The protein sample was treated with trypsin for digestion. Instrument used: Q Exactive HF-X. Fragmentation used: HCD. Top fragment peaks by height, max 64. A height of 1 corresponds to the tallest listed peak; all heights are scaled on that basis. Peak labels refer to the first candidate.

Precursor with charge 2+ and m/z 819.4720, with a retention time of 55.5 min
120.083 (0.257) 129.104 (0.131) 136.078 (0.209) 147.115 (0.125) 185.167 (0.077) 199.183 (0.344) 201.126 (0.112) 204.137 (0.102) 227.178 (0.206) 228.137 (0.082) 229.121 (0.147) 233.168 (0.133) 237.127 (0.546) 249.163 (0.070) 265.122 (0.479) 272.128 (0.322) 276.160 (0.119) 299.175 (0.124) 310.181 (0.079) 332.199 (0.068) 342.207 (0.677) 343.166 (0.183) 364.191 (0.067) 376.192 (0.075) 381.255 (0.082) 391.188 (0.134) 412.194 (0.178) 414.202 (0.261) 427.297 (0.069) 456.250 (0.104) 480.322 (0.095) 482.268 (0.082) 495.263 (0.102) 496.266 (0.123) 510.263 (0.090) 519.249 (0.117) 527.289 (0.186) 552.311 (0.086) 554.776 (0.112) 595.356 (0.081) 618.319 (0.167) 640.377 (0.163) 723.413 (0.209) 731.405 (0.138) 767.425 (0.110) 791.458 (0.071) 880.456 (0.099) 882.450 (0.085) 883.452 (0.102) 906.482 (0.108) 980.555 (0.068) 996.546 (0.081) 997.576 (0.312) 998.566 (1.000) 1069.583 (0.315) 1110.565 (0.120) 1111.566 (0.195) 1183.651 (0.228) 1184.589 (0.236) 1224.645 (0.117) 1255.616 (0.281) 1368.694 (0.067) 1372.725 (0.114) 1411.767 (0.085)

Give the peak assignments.
998.566 = y9+, 342.207 = b3+, 199.183 = a2+, 414.202 = internal-DLNA, 1183.651 = y11+, 227.178 = b2+, 343.166 = internal-DLN, 618.319 = y5+, 640.377 = b6+, 731.405 = y6+, 391.188 = y3+, 129.104 = y1-H2O+, 147.115 = y1+, 299.175 = internal-LNA, 276.160 = y2+, 519.249 = y4+, 456.250 = internal-LDLN, 480.322 = internal-PGIIV, 552.311 = b5-NH3+, 1411.767 = y13+, 381.255 = internal-PGII, 980.555 = y9-H2O+

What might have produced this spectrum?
{"LLDLNAPGIIVQN[Deamidated]EK": 0.98}

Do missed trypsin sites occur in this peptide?
Zero missed sites.

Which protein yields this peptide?
DNA-directed RNA polymerase subunit beta' (rpoC, A0AB35G0Q7, Leuconostoc gelidum), residues 272 to 286 (not unique: other genes encoding it, 1).